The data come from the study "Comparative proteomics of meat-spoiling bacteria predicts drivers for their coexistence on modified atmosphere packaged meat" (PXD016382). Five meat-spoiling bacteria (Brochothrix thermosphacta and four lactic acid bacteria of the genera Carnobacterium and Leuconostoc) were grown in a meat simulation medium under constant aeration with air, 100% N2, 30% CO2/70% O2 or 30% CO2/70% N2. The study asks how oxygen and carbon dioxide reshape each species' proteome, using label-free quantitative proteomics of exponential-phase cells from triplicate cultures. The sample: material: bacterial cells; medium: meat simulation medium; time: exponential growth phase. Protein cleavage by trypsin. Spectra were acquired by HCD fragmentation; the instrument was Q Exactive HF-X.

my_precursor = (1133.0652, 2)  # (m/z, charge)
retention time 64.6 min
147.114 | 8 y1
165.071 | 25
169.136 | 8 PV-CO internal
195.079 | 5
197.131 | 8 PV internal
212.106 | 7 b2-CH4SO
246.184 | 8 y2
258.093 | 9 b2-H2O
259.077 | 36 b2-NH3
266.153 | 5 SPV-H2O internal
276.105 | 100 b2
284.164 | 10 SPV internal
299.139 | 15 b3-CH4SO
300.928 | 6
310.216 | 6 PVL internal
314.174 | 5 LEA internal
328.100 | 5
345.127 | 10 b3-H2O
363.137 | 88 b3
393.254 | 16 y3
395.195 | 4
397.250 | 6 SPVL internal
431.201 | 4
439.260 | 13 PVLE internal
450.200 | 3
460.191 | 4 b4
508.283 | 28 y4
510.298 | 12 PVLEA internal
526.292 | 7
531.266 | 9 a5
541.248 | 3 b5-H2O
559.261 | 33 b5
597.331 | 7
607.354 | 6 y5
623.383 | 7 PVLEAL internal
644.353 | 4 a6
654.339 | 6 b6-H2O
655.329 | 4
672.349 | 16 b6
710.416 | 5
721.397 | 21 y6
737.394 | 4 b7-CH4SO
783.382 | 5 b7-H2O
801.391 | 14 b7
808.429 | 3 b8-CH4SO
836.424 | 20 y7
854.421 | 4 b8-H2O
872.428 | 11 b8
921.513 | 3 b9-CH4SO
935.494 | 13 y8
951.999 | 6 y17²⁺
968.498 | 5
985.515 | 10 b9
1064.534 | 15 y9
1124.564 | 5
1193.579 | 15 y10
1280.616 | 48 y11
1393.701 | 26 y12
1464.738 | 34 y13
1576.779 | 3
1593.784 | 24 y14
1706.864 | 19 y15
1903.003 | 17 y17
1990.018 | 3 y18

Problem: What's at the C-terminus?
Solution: Lysine, symbol K.

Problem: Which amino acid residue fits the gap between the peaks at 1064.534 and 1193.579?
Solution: Gap of 129.045 observed, consistent with residue mass 129.043 for glutamate (E).

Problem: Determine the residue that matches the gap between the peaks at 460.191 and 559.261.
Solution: The difference is 99.070, which corresponds to valine (V), residue mass 99.068.

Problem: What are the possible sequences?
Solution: M[Oxidation]QSPVLEALSEEVDNVDFVK
P(correct): 99%
Close rivals: none in contention

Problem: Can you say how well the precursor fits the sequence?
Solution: Calculation gives m/z 1133.0514, hence an error of +12.2 ppm.

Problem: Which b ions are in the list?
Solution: b2, b3, b4, b5, b6, b7, b8 and b9.

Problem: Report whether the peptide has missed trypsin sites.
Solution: Missed sites: 0.